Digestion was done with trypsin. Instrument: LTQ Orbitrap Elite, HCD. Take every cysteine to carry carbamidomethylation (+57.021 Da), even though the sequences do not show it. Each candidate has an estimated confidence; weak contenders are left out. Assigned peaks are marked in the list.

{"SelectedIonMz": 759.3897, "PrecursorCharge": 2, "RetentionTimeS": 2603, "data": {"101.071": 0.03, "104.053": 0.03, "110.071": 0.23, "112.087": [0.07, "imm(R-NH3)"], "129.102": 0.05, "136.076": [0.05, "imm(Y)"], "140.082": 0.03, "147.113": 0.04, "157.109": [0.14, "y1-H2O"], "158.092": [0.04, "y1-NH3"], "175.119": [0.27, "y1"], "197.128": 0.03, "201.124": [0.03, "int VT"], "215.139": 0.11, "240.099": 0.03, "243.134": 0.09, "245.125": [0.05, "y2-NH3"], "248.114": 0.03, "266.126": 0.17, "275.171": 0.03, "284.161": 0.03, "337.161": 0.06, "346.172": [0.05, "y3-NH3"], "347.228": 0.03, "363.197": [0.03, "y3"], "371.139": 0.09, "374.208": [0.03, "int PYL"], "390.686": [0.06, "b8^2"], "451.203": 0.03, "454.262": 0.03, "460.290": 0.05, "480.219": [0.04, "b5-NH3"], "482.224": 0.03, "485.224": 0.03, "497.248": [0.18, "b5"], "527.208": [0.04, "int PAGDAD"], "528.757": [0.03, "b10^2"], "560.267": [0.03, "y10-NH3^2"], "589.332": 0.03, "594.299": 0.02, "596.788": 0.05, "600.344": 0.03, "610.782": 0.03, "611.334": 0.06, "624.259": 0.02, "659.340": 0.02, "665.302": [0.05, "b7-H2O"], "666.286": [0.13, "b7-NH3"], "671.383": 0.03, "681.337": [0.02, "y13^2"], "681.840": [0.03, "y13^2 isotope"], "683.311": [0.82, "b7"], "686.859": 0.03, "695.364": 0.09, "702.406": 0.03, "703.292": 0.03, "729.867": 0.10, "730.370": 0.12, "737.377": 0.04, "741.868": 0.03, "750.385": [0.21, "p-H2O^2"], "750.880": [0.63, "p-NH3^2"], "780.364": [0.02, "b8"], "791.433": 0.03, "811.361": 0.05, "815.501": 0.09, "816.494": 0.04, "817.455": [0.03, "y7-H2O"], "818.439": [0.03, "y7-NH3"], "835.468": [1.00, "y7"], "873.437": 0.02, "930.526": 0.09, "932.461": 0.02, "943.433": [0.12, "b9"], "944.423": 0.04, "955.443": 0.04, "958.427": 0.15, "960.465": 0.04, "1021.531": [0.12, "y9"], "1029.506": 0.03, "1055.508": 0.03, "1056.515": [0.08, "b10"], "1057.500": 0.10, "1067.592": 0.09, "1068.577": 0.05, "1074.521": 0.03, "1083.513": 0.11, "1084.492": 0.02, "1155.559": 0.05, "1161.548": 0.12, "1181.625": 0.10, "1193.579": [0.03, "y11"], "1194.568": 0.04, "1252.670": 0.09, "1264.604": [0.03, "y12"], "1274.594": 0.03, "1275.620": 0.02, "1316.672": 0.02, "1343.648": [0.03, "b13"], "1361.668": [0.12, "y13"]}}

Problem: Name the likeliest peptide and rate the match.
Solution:
1. RPAGDADPYLVTSR | 0.99

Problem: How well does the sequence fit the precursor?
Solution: The mass error is +0.9 ppm, as the calculated m/z is 759.3890.

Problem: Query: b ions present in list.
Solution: b5, b7, b8, b9, b10 and b13.